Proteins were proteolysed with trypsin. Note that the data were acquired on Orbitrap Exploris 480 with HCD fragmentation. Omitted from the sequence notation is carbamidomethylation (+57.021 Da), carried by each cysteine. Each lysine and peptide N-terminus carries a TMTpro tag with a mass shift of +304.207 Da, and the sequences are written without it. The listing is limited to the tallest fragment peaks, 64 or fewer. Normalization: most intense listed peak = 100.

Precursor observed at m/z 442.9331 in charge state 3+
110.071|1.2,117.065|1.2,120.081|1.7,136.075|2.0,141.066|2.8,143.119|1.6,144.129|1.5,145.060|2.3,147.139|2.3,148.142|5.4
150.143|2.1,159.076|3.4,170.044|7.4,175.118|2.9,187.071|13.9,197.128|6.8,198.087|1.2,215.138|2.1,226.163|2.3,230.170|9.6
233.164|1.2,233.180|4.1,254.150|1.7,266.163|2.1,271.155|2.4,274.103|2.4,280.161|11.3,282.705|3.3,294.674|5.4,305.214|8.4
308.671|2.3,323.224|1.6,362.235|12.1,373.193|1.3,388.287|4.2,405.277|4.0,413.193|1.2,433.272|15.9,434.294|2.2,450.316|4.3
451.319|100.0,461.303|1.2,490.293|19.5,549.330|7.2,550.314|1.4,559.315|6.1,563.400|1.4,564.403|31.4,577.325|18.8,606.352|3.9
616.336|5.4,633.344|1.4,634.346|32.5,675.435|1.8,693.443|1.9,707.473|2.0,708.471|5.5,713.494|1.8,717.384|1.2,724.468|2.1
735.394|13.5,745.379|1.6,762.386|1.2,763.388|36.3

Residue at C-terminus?
Lysine (K).

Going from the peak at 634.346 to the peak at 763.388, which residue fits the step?
The gap is 129.042, which matches glutamate (E), residue mass 129.043.

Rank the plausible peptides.
GAGSGELK
Confidence: confident
Close rivals: none found

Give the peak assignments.
internal GS-CO 117.065; internal GS 145.060; internal GE-CO 159.076; internal GE 187.071; y1++ 226.163; internal SGE 274.103; y2++ 282.705; tag ion 305.214; b1 362.235; a2 405.277; b2 433.272; y1-NH3 434.294; y1 451.319; b3 490.293; a4 549.330; b4-H2O 559.315; y2 564.403; b4 577.325; a5 606.352; b5-H2O 616.336; b5 634.346; y3-H2O 675.435; y3 693.443; a6 735.394; b6-H2O 745.379; b6 763.388

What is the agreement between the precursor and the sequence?
Calc. m/z 442.9339, error -1.9 ppm.

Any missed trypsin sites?
No missed cleavages.